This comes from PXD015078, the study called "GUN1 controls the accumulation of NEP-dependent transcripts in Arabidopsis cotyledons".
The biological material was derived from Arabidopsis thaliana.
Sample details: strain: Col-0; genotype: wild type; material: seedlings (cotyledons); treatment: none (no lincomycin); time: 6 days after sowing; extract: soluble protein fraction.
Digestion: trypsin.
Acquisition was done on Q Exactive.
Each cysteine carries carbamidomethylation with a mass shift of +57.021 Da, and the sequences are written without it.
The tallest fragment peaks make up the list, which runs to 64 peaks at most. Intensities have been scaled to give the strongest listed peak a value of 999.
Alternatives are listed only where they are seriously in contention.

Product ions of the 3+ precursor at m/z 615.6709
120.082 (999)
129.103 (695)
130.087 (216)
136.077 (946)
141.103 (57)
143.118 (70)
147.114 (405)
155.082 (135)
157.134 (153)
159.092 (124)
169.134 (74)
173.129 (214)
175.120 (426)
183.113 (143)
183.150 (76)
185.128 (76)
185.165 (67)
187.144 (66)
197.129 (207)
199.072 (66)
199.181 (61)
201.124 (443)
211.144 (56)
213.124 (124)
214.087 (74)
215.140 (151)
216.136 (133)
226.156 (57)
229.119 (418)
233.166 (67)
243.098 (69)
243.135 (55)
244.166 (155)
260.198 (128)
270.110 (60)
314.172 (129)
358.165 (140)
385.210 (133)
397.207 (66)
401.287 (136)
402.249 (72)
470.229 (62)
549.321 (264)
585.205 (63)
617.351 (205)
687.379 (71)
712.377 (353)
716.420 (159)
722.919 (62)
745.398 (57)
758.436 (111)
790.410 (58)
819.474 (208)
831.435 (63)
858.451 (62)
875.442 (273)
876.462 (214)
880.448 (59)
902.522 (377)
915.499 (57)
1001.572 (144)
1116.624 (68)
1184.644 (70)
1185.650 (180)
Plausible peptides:
1. (ac)-AEASSLVGKLETEVEIK: 90%
Formula: C80H137N19O30; Monoisotopic mass: 1843.9779 Da; Mass error: +7.0 ppm; Bonds covered: 5 of 16; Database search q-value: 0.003; Neutral mass: 1843.991 Da; Order not shown by the fragments: A1-E2, A3-S4, S5-T12, E13-E15
Interpreted peaks:
m/z 147.11: y1
m/z 260.20: y2
m/z 617.35: y5
m/z 722.92: y13^2
m/z 243.10: b2
m/z 129.10: y1-H2O
m/z 130.09: y1-NH3